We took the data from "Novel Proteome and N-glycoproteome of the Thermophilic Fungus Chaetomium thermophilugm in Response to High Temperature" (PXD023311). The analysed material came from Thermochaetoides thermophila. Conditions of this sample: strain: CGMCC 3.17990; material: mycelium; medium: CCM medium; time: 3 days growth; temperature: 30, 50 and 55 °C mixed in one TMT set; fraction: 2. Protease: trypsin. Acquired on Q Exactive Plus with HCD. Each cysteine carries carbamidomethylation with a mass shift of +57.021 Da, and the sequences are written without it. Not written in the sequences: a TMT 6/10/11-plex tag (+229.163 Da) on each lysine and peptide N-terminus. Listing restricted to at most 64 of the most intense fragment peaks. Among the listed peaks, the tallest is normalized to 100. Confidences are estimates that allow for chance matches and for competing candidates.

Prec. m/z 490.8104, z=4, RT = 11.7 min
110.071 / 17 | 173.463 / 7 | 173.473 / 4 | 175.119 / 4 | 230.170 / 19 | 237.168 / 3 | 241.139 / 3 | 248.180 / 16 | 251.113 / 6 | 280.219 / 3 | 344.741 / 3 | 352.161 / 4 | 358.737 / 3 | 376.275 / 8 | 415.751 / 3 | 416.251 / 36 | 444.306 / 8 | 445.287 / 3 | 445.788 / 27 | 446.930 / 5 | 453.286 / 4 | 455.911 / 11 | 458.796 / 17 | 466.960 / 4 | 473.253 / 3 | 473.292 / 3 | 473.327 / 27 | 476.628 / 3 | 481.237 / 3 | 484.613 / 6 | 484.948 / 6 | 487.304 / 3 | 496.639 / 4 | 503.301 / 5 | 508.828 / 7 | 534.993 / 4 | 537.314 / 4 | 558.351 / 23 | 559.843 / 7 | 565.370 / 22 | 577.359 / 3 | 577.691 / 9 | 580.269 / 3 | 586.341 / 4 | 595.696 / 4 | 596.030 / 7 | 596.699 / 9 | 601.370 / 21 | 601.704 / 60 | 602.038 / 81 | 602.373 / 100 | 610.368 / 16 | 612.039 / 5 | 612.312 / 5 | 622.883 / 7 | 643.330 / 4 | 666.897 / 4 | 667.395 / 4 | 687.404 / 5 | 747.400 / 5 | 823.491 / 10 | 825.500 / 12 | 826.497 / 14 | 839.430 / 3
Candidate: KEDIEGKPK [0.99]
PTMs: only the fixed ones; Precursor mass error: -2.6 ppm; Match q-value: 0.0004; Protein match: Putative rho1 guanine nucleotide exchange factor (CTHT_0013450, G0S1F9); Protein positions: 933-941; Precursor neutral mass: 1959.212 Da
Explained peaks:
  376.275 y1
  473.327 y2
  237.168 y2^2
  444.306 y4^2
  508.828 y5^2
  565.370 y6^2
  622.883 y7^2
  687.404 y8^2
  358.737 b2^2
  416.251 b3^2
  537.314 b5^2
  496.639 b7^3
  230.170 whole tag